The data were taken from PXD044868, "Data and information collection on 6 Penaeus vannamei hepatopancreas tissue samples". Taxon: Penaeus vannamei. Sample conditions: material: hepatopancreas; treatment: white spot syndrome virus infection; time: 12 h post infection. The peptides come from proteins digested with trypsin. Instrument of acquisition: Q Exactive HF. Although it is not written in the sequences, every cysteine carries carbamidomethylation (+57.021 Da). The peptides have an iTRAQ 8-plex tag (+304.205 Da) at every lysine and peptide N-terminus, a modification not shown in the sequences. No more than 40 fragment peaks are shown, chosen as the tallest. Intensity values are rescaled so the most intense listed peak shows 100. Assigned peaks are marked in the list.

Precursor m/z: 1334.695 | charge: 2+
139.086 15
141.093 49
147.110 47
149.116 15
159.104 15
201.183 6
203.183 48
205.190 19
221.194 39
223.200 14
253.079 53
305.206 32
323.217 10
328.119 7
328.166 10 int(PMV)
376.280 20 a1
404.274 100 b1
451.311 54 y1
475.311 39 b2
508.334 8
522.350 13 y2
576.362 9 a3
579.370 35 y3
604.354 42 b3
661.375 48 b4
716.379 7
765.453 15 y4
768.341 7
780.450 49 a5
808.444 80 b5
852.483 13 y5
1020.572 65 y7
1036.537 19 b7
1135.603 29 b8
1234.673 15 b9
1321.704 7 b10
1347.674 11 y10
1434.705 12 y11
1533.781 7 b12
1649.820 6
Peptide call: VAEGFPMVVSPDDPASWGAK (0.99)
Mods: only the fixed ones
Molecular formula: C107[13C]14H186N28[15N]2O35S
Monoisotopic mass: 2667.3828 Da
Share of listed intensity explained: 63%
Bonds covered: 16 of 19
From protein: Adenosine deaminase (C7M84_016424, A0A3R7LX68)
Residues: 243-262
Organism: Penaeus vannamei
Measured neutral mass: 2667.375 Da